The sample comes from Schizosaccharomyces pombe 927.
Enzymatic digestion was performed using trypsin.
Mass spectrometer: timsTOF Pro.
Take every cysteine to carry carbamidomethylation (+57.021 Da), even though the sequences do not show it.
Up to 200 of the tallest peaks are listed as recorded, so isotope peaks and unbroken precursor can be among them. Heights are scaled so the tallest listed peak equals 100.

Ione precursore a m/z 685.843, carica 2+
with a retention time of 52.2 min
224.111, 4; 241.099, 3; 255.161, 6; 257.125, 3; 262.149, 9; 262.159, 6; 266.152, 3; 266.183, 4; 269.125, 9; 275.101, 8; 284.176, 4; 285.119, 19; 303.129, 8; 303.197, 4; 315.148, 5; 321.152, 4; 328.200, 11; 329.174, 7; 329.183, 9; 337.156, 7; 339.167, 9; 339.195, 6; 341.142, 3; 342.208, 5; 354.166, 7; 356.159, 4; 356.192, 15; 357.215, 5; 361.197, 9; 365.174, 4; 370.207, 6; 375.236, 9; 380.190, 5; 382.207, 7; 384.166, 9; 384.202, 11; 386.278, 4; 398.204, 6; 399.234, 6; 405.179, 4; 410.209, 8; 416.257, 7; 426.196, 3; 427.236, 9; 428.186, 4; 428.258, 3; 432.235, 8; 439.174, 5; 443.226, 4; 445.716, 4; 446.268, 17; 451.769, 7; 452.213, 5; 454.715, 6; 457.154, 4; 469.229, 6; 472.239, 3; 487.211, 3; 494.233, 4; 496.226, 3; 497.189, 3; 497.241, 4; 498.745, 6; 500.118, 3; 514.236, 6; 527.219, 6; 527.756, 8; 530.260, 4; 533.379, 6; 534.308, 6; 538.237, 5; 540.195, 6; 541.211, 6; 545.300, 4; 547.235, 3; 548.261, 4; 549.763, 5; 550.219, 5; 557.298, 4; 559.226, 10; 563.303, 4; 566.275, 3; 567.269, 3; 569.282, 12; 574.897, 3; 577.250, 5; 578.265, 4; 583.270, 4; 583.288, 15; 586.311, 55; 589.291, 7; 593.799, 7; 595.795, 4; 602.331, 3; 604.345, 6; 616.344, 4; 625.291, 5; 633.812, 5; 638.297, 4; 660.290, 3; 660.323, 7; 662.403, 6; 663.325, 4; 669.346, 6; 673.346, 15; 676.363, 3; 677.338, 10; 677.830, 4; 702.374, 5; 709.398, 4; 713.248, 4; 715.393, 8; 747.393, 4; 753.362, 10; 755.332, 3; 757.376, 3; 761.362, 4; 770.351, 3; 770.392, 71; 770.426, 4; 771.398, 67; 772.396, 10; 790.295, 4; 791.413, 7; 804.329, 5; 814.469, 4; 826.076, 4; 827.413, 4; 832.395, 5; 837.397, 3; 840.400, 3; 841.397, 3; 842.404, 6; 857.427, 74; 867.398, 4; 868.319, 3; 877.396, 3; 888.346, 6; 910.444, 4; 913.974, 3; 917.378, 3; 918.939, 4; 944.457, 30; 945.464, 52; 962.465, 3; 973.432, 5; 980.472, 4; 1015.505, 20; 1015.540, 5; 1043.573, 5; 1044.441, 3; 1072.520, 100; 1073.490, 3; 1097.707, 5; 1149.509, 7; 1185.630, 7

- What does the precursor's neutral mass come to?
  1369.671 Da [(m/z − 1.00728) × 2].

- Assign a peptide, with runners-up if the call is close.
  ANIGASSPSPGAWR
How sure: 99%

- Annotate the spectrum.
  int(GASS) 303.129
int(GAW) 315.148
a4 328.200
int(IGAS) 329.183
b4-NH3 339.167
b4 356.192
y2 361.197
a5 399.234
b5-NH3 410.209
b5 427.236
y3 432.235
y4-NH3 472.239
b6-NH3 497.241
y11-H2O++ 527.756
y5-NH3 569.282
b7-H2O 583.288
y5 586.311
y6 673.346
precursor-NH3++ 677.338
y7-NH3 753.362
y7 770.392
y7 iso1 771.398
y7 iso2 772.396
y8-NH3 840.400
y8 857.427
y9 944.457
y10 1015.505
y11 1072.520

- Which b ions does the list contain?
  b4 and b5.

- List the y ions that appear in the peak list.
  y2, y3, y5, y6, y7, y8, y9, y10 and y11.

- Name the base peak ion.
  m/z 1072.520, ion y11, the last 11 residues (GASSPSPGAWR), charge 1+.